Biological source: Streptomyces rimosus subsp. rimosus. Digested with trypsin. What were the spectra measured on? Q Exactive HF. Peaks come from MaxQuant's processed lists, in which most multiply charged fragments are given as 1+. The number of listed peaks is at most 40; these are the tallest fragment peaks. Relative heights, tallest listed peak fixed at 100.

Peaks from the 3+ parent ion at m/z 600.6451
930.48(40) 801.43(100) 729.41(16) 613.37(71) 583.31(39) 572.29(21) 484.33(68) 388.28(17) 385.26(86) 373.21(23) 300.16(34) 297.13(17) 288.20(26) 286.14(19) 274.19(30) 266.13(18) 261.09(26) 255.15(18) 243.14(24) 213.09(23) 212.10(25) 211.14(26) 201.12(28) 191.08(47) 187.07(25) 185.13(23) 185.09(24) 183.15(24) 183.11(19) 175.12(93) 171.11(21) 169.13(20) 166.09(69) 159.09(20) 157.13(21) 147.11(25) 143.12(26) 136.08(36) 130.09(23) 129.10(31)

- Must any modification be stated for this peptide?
  No, there is none to report.

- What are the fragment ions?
  175.12 y1 +R, 288.20 y2 +L, 385.26 y3 +P, 484.33 y4 +V, 613.37 y5 +E, 801.43 y7 +GM, 930.48 y8 +E, 185.13 b2 +LA, 300.16 b3 +D, 157.13 a2, 143.12 int(GL-CO), 171.11 int(GL), 183.11 int(VT-H2O), 183.15 int(PL-CO), 187.07 int(AD), 201.12 int(VT), 211.14 int(PL), 243.14 int(LE), 261.09 int(ME)

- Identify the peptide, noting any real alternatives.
  LADEVTAGLEGMEVPLR
Est. probability: 99%
Competing matches: none

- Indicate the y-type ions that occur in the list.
  y1, y2, y3, y4, y5, y7 and y8.

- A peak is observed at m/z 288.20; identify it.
  Peak at m/z 288.20, assigned y2: the last 2 residues (LR), charge 1+.

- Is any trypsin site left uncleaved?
  No, none.

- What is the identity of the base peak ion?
  m/z 801.43: y7, the last 7 residues (GMEVPLR), charge 1+.